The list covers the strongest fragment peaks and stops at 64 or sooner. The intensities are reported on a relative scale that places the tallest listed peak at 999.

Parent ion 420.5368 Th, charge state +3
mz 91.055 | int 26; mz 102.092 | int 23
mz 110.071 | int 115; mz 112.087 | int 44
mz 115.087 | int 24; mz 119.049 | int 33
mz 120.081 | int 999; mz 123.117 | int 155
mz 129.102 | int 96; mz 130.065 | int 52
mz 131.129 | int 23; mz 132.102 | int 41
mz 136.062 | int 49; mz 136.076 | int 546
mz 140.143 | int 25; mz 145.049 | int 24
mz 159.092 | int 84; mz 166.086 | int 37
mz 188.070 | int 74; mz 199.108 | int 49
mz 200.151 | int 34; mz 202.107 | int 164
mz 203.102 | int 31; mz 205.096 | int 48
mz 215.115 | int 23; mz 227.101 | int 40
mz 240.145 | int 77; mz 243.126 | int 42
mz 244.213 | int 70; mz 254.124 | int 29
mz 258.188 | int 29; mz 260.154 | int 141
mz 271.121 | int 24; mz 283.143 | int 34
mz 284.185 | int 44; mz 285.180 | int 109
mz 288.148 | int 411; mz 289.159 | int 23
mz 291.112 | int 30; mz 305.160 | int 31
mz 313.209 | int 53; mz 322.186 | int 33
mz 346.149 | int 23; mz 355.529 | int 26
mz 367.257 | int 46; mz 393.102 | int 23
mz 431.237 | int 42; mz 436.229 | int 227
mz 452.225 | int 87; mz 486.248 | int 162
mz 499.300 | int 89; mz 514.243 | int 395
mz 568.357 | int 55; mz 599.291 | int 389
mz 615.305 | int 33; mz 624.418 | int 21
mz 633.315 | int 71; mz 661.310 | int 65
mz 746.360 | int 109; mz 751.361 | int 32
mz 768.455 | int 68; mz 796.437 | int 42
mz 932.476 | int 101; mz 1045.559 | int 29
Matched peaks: 166.086 -> y1 +F; 322.186 -> y2 +R; 436.229 -> y3 +N; 599.291 -> y4 +Y; 746.360 -> y5 +F; 288.148 -> b2 +RM; 514.243 -> b4 +PE; 661.310 -> b5 +F; 305.160 -> y2-NH3; 271.121 -> b2-NH3; 136.062 -> b2-NH3^2; 260.154 -> a2; 486.248 -> a4; 633.315 -> a5; 199.108 -> PE-CO internal; 227.101 -> PE internal; 112.087 -> immonium R-NH3; 120.081 -> immonium F; 136.076 -> immonium Y
Best hit: RMPEFYNRF (firm, 99%)
PTMs: none; Chemical formula: C58H82N16O14S; Calculated mass: 1258.5917 Da; Error: -2.5 ppm; Bond coverage: 6 of 8; Protein's organism: Homo sapiens; Neutral mass: 1258.589 Da

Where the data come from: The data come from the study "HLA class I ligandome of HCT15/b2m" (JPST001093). The sample material stems from Homo sapiens. Immunopeptidomics study profiling the HLA class I ligandome (peptides presented by HLA class I) of the colorectal cancer cell line HCT15 carrying beta-2-microglobulin (HCT15/b2m). HLA class I complexes were immunoprecipitated with the W6/32 antibody and the eluted peptides analysed by LC-MS/MS; a single run is deposited. Peptides analyzed as is, no protease digest. Recorded on Q Exactive.